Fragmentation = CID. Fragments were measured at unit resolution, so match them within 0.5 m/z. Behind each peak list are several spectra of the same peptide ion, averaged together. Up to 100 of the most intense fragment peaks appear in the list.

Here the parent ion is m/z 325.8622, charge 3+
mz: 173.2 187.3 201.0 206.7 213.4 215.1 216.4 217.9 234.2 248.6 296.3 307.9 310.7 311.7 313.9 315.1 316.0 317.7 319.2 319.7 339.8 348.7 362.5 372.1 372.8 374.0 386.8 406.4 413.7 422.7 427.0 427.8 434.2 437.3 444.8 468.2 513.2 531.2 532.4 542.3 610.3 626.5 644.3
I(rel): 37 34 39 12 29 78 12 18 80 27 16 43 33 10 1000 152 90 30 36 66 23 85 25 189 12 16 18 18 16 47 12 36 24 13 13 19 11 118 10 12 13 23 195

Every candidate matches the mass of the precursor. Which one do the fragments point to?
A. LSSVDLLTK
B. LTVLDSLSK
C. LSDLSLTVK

B
b and y ions matched: 3 for A, 7 for B and 2 for C.

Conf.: high
Interpreted peaks: {"215.1": "b2", "234.2": "y2", "313.9": "b3", "372.1": "b7++ or y7-H2O++", "434.2": "y4", "531.2": "y5-H2O", "644.3": "y6-H2O"}